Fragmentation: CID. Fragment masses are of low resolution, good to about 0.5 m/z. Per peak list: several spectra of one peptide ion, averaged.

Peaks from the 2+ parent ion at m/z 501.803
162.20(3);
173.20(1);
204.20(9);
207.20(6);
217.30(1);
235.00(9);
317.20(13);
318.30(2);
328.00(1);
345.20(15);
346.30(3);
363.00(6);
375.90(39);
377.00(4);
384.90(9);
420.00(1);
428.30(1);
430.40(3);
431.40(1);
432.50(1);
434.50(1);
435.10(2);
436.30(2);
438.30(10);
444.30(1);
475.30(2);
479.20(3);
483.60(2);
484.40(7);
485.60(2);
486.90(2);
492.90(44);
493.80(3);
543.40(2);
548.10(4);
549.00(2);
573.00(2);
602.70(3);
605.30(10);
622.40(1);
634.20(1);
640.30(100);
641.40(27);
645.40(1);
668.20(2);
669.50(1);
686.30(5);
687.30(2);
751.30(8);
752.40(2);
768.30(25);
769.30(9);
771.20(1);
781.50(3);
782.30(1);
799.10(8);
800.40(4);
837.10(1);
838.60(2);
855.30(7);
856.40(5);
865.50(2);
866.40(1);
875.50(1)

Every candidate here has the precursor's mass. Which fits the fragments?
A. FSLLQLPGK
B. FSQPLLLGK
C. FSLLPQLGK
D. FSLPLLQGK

B, which is FSQPLLLGK. Tally of matched b and y ions: 10 for A, 14 for B, 11 for C and 9 for D.

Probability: 0.99
Matched peaks:
204.20 y2
235.00 b2
317.20 y3
345.20 b3-H2O
363.00 b3
384.90 y7²⁺
492.90 parent-H2O²⁺
543.40 y5
640.30 y6
641.40 y6 isotope
668.20 b6-H2O
686.30 b6
687.30 b6 isotope
751.30 y7-NH3
752.40 y7-NH3 isotope
768.30 y7
769.30 y7 isotope
781.50 b7-H2O
855.30 y8